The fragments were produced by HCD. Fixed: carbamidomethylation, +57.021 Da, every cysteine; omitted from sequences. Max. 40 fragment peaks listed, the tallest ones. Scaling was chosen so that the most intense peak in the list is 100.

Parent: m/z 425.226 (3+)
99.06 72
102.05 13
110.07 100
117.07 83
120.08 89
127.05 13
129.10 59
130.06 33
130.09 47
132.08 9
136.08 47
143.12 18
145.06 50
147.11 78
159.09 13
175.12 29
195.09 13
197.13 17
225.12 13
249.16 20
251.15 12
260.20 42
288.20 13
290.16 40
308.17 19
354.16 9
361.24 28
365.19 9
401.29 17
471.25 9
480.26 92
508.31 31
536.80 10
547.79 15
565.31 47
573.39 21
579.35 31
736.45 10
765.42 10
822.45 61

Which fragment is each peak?
  147.11 y1 +K
  260.20 y2 +L
  361.24 y3 +T
  508.31 y4 +F
  579.35 y5 +A
  765.42 y6 +W
  822.45 y7 +G
  480.26 y8++ +H
  536.80 y9++ +L
  565.31 y10++ +G
  145.06 b2 +GS
  129.10 y1-H2O
  130.09 y1-NH3
  471.25 y8-H2O++
  127.05 b2-H2O
  117.07 a2
  195.09 internal HG
  251.15 internal LH
  308.17 internal GLH
  365.19 internal GLHG
  110.07 immonium H
  120.08 immonium F
  159.09 immonium W

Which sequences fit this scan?
GSGLHGWAFTLK
Certainty: very strong, 99%